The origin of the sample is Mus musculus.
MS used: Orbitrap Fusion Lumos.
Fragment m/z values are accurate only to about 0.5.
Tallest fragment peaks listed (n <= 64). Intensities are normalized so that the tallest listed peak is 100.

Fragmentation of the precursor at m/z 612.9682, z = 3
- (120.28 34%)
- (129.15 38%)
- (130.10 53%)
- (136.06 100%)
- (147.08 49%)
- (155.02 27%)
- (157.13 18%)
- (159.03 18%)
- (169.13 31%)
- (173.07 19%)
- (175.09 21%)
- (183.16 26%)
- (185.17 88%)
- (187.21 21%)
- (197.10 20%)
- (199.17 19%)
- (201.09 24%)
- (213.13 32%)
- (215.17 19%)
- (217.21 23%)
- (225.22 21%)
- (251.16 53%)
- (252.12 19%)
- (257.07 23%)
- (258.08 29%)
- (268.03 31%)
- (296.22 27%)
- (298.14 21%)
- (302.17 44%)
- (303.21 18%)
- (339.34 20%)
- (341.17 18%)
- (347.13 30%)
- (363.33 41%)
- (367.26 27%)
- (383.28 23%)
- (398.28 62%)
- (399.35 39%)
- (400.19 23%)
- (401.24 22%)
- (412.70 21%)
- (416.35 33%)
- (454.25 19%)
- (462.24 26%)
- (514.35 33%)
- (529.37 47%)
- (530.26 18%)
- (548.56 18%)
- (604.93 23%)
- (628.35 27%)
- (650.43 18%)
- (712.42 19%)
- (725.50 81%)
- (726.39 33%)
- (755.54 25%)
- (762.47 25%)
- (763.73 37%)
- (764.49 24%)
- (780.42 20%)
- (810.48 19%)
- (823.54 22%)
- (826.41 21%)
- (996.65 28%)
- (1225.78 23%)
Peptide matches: {"VIT(+79.97)AFNDGLNHLDSLK": "99%"}
Modified residues: phosphorylation on T3
Mass error: +0.5 ppm
Matched intensity: 27%
Bonds covered: 8 of 15
Source protein: Hemoglobin subunit beta-1 (Hbb-b1, P02088)
Protein positions: 68-83
Organism: Mus musculus
Peak annotations: 147.08 is y1+; 347.13 is y3+; 462.24 is y4+; 712.42 is y6+; 826.41 is y7+; 996.65 is y9+; 1225.78 is y11+; 213.13 is b2+; 129.15 is y1-H2O+; 296.22 is b3-H3PO4+; 367.26 is b4-H3PO4+; 628.35 is b6-H3PO4+; 780.42 is b14-H2O++; 185.17 is a2+; 514.35 is b10-H3PO4++ or b5-H3PO4+; 120.28 is immonium F